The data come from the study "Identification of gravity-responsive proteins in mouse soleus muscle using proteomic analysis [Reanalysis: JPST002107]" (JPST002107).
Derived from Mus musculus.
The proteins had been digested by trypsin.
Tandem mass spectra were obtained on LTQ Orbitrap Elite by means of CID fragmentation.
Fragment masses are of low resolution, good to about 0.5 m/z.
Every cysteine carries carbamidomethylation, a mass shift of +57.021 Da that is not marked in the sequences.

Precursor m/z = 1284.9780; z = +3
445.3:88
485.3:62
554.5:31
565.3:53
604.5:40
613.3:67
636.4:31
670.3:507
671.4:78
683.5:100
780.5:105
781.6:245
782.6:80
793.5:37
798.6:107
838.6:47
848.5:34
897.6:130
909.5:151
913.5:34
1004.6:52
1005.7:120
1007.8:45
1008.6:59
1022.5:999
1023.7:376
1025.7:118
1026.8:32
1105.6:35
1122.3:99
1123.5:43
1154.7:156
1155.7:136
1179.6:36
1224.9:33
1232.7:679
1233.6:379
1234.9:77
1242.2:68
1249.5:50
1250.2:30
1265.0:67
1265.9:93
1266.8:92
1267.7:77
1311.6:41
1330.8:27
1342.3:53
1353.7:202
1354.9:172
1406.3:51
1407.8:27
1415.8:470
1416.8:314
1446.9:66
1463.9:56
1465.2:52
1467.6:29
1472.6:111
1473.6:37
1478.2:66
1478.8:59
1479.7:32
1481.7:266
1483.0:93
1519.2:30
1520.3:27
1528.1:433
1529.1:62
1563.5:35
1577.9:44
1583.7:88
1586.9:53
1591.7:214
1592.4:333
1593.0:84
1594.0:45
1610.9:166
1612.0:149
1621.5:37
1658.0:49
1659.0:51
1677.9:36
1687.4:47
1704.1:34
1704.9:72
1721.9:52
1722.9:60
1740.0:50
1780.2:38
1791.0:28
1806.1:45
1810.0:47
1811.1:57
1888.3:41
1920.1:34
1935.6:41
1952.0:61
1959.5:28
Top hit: KGSPDQPQALPLPEQAQEQAQEQAQEQVQPKPLES picked at isotope +1
Posterior probability: 0.70
Other possibilities: KGSPDQPQALPLPEQAQEQAQ[Deamidated]EQAQEQVQPKPLES 0.15
The 1 Da shift has two readings: isotope or deamidation.
Precursor neutral mass: 3851.912 Da (M+1 peak)
Matched peaks for the leading candidate:
ion	m/z
y4	445.3
b5	485.3
b6	613.3
y6	670.3
y6 13C	671.4
y7-H2O	780.5
y7-NH3	781.6
y7-NH3 13C	782.6
y7	798.6
b8	838.6
y8	897.6
b9	909.5
b10-H2O	1004.6
y9-NH3	1008.6
b10 or b19^2	1022.5
y9	1025.7
y9 13C	1026.8
y10	1154.7
y10 13C	1155.7
b12	1232.7
b12 13C	1233.6
b23^2	1250.2
y12	1353.7
y12 13C	1354.9
y25^2	1415.8
y26^2	1472.6
b27^2	1478.2
y13	1481.7
b28^2	1528.1
b15	1586.9
b29^2	1591.7
y14	1610.9
y14 13C	1612.0
b16	1658.0
b16 13C	1659.0
y15-NH3	1721.9
y15-NH3 13C	1722.9
y16	1810.0
y16 13C	1811.1